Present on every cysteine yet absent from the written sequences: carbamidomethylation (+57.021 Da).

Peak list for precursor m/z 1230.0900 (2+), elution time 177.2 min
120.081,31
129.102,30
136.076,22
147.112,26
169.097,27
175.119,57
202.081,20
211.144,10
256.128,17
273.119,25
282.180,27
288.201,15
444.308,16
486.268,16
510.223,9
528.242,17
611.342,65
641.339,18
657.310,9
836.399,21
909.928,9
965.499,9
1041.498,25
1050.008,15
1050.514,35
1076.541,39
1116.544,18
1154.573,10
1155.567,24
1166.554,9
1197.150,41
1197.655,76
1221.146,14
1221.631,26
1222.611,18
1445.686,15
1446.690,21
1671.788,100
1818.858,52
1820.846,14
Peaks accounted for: [(175.119, "y_1"), (288.201, "y_2"), (611.342, "y_4"), (1041.498, "y_7"), (1154.573, "y_8"), (1445.686, "y_10"), (1671.788, "y_12"), (836.399, "y_12 2+"), (1818.858, "y_13"), (909.928, "y_13 2+"), (1050.514, "y_16 2+"), (202.081, "b_2"), (273.119, "b_3"), (528.242, "b_6"), (510.223, "b_6-H2O"), (169.097, "int. PA"), (256.128, "int. ASP"), (282.180, "int. PAI"), (120.081, "imm F"), (136.076, "imm Y"), (1446.690, "y_10 iso1")]
First choice: SNASPAIFPEYQLWEDHWIR [0.99]
PTMs: none; Molecular formula: C115H159N29O32; Theoretical neutral mass: 2458.1706 Da; Error: -2.1 ppm; Organism: Homo sapiens; Observed mass: 2458.165 Da; Stretches of unproven order: S1-N2, P5-A6, P9-E10, Y11-Q12, W14-D16, H17-W18

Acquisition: Origin (species): Homo sapiens. Recorded for this sample: run type: fraction series; strain: HEK293; material: cells; dose: 250 µg peptide; fraction: 03. Enzymatic digestion was performed using trypsin. Fragmentation by HCD.